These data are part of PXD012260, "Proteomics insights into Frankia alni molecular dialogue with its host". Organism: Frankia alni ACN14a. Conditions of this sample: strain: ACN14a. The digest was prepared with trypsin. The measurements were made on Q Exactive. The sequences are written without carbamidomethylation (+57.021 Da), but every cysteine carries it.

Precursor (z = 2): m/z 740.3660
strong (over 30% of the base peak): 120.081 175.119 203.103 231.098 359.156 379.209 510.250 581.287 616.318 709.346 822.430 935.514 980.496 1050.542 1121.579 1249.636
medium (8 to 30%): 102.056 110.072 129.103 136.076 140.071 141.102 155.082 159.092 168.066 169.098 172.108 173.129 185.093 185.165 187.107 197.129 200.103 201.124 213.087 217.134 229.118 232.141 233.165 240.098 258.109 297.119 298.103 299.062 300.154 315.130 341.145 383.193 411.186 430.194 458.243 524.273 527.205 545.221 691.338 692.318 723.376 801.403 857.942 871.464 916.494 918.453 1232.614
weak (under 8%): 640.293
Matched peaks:
- 102.056: Imm-E
- 120.081: Imm-F
- 172.108: int QA-CO
- 175.119: y1
- 200.103: int QA
- 201.124: int DL-CO
- 203.103: a2
- 213.087: b2-H2O
- 229.118: int DL
- 231.098: b2
- 232.141: y2
- 240.098: int EQ-H2O
- 258.109: int EQ
- 300.154: int ADL
- 315.130: int QAD
- 341.145: b3-H2O
- 359.156: b3
- 379.209: y3
- 430.194: b4
- 510.250: y4
- 527.205: b5-H2O
- 545.221: b5
- 581.287: y5
- 616.318: y11-H2O^2
- 640.293: b6-H2O
- 692.318: y6-NH3
- 709.346: y6
- 822.430: y7
- 935.514: y8
- 1050.542: y9
- 1121.579: y10
- 1232.614: y11-NH3
- 1249.636: y11
Proposed peptides:
* TEQADLLQAMFGR [0.99]
Chemical formula: C63H102N18O21S | Theoretical neutral mass: 1478.7188 Da | Error: -0.9 ppm | Explained intensity: 75% | Bond coverage: 11 of 12 | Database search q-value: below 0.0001 | Protein match: Oxidoreductase,alpha subunit (FRAAL1051, Q0RRU9) | Position in protein: 389-401 | Species: Frankia alni | Neutral mass: 1478.717 Da